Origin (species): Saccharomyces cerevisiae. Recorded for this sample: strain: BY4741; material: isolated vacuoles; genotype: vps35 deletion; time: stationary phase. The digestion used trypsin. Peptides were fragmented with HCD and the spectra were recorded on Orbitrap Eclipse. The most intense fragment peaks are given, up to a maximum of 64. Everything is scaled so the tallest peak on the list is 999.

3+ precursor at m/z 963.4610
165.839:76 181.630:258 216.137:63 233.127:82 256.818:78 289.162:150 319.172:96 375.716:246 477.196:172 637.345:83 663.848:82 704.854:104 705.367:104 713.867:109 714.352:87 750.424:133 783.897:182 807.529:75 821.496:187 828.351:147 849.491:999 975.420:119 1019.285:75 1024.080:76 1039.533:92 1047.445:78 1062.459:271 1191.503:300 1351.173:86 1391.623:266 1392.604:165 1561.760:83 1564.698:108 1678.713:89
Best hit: RLETHLVPYTDTASIESFNFYDNR
Posterior probability: 0.90
Formula: C129H190N34O42; Share of listed intensity explained: 71%; Bonds covered: 11 of 23; Source protein: Phosphatidylinositol 4-kinase LSB6 (LSB6, P42951); Residues: 242-265; Protein's organism: Saccharomyces cerevisiae; Stretches of unproven order: R1-H5, P8-T10, D11-T12, S14-I15, N19-D22, N23-R24
Fragment assignments:
289.162,y2+
319.172,b5++
375.716,b6++
477.196,internal PYTD
637.345,b5+
704.854,b12-H2O++
705.367,b12-NH3++
713.867,b12++
750.424,b6+
783.897,b14-H2O++
821.496,a7+
828.351,y6+
849.491,b7+
975.420,y7+
1062.459,y8+
1191.503,y9+
1391.623,y11+
1678.713,y14+